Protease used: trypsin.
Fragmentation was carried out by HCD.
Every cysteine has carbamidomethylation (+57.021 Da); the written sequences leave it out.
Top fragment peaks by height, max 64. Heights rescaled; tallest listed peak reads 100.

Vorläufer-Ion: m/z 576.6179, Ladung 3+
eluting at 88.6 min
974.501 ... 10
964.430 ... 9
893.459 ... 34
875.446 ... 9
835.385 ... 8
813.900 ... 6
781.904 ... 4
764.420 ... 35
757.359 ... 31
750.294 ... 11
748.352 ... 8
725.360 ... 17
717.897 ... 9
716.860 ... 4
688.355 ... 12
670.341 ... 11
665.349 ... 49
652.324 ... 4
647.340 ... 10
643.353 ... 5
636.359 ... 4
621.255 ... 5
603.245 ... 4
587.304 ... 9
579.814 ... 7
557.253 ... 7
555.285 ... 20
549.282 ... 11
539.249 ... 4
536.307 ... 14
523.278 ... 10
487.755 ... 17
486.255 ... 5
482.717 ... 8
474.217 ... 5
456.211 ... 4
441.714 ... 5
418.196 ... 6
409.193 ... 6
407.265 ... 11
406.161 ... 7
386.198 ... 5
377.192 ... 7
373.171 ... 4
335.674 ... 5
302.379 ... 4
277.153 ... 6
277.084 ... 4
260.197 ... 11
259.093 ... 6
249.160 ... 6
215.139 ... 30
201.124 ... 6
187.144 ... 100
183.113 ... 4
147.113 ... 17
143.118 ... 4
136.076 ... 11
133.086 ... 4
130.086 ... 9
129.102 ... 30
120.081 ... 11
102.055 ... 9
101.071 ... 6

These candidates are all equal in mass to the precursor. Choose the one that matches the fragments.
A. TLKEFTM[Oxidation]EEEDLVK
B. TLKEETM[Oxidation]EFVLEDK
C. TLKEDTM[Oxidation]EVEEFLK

Option C.

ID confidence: 0.99
Fragment matches: 147.113 = y1 | 260.197 = y2 | 407.265 = y3 | 536.307 = y4 | 665.349 = y5 | 764.420 = y6 | 893.459 = y7 | 757.359 = y12^2 | 813.900 = y13^2 | 215.139 = b2 | 587.304 = b5 | 688.355 = b6 | 835.385 = b7 | 418.196 = b7^2 | 964.430 = b8 | 482.717 = b8^2 | 129.102 = y1-H2O | 130.086 = y1-NH3 | 647.340 = y5-H2O | 875.446 = y7-H2O | 725.360 = y12-CH4SO^2 | 748.352 = y12-H2O^2 | 781.904 = y13-CH4SO^2 | 670.341 = b6-H2O | 335.674 = b6-H2O^2 | 409.193 = b7-H2O^2 | 187.144 = a2 | 555.285 = precursor-CH4SO^3 | 259.093 = internal EE | 277.084 = internal M[Oxidation]E | 373.171 = internal KED | 406.161 = internal EEF | 474.217 = internal KEDT | 486.255 = internal LKED | 102.055 = Imm-E | 120.081 = Imm-F